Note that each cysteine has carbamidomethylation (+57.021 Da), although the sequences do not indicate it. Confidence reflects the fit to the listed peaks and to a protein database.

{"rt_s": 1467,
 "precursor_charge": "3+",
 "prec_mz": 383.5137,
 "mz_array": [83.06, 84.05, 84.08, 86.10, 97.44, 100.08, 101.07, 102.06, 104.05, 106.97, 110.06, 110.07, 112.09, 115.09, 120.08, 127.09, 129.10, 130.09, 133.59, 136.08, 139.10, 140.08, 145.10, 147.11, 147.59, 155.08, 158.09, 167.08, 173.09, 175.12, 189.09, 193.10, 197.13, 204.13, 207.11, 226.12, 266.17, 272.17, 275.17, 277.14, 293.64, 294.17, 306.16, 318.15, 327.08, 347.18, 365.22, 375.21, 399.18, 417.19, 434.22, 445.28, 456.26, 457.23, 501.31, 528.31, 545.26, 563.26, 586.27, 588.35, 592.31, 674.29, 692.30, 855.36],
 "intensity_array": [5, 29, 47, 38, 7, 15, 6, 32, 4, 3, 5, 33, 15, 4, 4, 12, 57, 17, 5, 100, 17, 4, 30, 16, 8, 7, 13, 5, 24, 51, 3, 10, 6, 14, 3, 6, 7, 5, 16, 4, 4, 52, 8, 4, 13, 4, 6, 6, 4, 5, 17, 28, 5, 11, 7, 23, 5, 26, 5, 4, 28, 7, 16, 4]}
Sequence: RHYEEQMR
Assignment confidence: high, 99%
Molecular formula: C47H73N17O15S
Theoretical neutral mass: 1147.5193 Da
Share of listed intensity explained: 47%
Protein match: Traf2 and NCK-interacting protein kinase (Tnik, P83510)
Residues whose order the peaks leave open: R1-H2
What each peak is:
175.12 y(1)
306.16 y(2)
434.22 y(3)
563.26 y(4)
692.30 y(5)
855.36 y(6)
294.17 b(2)
147.59 b(2)^2+
457.23 b(3)
586.27 b(4)
293.64 b(4)^2+
158.09 y(1)-NH3
417.19 y(3)-NH3
545.26 y(4)-H2O
674.29 y(5)-H2O
277.14 b(2)-NH3
266.17 a(2)
84.05 immonium E-H2O
101.07 immonium Q
102.06 immonium E
104.05 immonium M
110.07 immonium H
112.09 immonium R-NH3
136.08 immonium Y

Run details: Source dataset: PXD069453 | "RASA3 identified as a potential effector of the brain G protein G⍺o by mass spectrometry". Organism(s): Mus musculus. The sample: material: whole brain lysate immunoprecipitate; treatment: control IgG IP; extract: gel plug in-gel tryptic digest. Proteins were digested with trypsin. Instrument: Q Exactive Plus; fragmentation: HCD.